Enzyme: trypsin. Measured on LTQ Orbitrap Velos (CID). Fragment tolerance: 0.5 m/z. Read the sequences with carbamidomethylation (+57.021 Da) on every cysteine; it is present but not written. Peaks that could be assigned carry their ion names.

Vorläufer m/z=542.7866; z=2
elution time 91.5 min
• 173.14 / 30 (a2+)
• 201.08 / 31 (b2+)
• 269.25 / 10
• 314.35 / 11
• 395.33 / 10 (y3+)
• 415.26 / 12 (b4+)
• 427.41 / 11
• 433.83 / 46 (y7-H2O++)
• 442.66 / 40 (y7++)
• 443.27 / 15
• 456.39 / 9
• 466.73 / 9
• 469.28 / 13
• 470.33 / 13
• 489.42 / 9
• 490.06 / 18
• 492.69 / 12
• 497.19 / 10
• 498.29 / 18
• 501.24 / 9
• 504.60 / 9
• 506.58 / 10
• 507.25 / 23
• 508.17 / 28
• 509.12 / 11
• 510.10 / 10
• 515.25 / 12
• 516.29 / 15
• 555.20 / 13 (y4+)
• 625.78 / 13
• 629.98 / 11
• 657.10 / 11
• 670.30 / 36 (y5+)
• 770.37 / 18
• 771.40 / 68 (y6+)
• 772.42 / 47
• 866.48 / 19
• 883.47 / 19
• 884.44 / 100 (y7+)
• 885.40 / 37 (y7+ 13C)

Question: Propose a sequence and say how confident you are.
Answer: SLLTDCFPK[Label:2H(4)] (firm, 99%)

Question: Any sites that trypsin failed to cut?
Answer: No site was missed.

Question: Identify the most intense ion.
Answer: The peak at m/z 884.44 is the ion y7+, which here means the last 7 residues (LTDCFPK), charge 1+.